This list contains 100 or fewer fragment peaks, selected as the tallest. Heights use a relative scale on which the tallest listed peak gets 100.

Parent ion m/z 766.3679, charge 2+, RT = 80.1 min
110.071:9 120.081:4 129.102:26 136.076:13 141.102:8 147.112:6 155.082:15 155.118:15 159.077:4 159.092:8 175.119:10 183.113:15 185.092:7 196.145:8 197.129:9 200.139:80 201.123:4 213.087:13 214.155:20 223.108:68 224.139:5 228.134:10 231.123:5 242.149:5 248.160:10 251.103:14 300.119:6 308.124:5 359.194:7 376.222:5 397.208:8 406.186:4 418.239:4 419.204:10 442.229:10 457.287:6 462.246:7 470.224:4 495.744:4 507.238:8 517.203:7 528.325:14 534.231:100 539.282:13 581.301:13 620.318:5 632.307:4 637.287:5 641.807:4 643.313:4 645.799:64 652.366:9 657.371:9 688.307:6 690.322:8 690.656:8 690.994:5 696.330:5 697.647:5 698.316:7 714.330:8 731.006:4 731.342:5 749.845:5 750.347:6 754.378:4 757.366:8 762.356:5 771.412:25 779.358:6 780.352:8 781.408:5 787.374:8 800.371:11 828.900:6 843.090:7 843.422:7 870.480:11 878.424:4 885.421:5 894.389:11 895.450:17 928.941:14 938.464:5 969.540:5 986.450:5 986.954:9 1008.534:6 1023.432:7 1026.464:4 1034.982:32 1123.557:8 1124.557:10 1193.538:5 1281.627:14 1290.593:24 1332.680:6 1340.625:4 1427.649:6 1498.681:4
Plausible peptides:
- QLPGLENC(cam)ITAC(cam)R (99%)
Chemical formula: C62H106N20O21S2
Calculated monoisotopic mass: 1530.7283 Da
Error: -4.6 ppm
Share of listed intensity explained: 17%
Backbone bonds with an ion: 9 of 12
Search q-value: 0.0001
Source protein: Transmembrane protein 214 (NEMVEDRAFT_v1g244785, A7SEU8)
Residues whose order the peaks leave open: Q1-L2, G4-L5, A11-C12
Assignments: 175.119 (y1) | 214.155 (a2) | 224.139 (b2-H2O) | 242.149 (b2) | 406.186 (y3) | 507.238 (y4) | 620.318 (y5) | 637.287 (y11-NH3^2) | 645.799 (y11^2) | 757.366 (p-H2O^2) | 780.352 (y6) | 894.389 (y7) | 1023.432 (y8) | 1193.538 (y10) | 1290.593 (y11)

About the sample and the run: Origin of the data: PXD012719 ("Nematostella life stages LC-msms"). In terms of species, the sample is from Nematostella vectensis. Digest: trypsin. Mass spectrometer: Q Exactive. Fragmentation method: HCD.